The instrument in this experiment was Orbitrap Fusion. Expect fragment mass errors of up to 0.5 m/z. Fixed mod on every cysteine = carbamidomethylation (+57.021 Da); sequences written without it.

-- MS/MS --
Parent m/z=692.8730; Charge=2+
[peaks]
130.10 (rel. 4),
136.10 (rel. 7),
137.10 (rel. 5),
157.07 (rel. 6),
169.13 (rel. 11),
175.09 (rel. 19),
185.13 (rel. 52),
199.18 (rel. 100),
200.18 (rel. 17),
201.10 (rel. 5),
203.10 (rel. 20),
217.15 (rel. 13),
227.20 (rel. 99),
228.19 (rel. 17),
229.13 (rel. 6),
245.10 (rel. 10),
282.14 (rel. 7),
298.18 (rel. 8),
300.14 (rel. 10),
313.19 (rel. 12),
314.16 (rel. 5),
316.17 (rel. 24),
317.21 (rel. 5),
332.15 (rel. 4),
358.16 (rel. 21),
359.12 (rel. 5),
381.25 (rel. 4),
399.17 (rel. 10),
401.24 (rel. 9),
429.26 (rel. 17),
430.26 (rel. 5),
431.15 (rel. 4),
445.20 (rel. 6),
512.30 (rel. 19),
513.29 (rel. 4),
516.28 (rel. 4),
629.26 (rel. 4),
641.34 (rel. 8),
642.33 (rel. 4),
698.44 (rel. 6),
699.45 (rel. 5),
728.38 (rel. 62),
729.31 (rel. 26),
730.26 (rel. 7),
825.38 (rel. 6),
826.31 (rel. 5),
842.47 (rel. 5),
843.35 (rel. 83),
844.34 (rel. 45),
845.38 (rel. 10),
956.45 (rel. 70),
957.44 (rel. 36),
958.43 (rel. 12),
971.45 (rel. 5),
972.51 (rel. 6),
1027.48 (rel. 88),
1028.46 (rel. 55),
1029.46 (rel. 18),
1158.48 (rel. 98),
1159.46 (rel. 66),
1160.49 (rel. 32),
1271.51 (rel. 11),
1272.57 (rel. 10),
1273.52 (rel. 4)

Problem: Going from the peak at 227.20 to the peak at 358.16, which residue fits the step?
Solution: The residue matching the gap of 130.96 is methionine (M), residue mass 131.04.

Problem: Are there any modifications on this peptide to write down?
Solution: Yes, the following: a heavy SILAC label on R12.

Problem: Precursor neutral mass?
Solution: From (m/z − 1.00728) × 2 we get 1383.731 Da.

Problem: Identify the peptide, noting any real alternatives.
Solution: ILMAIDSELVDR[+10.0083], 99%

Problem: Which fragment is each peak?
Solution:
185.13 y_1
199.18 a_2
227.20 b_2
282.14 y_2-H2O
300.14 y_2
358.16 b_3
359.12 b_3 M+1
381.25 y_3-H2O
399.17 y_3
401.24 a_4
429.26 b_4
430.26 b_4 M+1
512.30 y_4
513.29 y_4 M+1
629.26 a_6
641.34 y_5
642.33 y_5 M+1
728.38 y_6
729.31 y_6 M+1
825.38 y_7-H2O
843.35 y_7
844.34 y_7 M+1
956.45 y_8
957.44 y_8 M+1
1027.48 y_9
1028.46 y_9 M+1
1158.48 y_10
1159.46 y_10 M+1
1271.51 y_11
1272.57 y_11 M+1

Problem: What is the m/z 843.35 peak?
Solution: m/z 843.35 is due to y_7, that is, the last 7 residues (DSELVDR), charge 1+.

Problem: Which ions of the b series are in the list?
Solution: b2, b3 and b4.